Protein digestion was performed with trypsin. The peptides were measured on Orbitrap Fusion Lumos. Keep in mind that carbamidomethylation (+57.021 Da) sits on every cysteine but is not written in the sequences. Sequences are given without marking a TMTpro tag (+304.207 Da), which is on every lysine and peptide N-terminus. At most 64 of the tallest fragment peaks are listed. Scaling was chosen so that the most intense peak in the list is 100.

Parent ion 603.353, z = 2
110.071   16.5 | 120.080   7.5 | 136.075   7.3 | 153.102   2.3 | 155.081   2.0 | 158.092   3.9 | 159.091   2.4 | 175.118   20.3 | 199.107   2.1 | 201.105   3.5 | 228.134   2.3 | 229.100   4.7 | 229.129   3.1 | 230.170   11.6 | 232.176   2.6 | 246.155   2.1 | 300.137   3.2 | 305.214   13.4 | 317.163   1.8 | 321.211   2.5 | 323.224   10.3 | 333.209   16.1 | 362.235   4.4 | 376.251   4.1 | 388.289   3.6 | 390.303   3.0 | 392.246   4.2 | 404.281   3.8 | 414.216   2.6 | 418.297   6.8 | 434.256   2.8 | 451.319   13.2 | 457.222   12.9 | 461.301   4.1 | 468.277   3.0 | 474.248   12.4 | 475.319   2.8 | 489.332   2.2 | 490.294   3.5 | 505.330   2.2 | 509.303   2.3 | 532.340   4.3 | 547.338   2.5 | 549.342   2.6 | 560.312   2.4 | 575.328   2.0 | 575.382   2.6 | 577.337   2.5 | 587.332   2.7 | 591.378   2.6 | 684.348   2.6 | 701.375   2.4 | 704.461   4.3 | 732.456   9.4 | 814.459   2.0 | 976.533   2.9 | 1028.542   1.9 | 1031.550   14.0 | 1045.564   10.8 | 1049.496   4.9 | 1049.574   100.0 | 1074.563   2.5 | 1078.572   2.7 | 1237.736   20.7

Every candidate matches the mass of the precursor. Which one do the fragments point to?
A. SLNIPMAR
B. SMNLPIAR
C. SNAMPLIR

A

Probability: 99%
Fragment matches: 175.118: y1 +R, 246.155: y2 +A, 474.248: y4 +PM, 587.332: y5 +I, 701.375: y6 +N, 814.459: y7 +L, 392.246: b1 +S, 505.330: b2 +L, 732.456: b4 +NI, 158.092: y1-NH3, 229.129: y2-NH3, 457.222: y4-NH3, 684.348: y6-NH3, 591.378: a3, 704.461: a4, 305.214: tag ion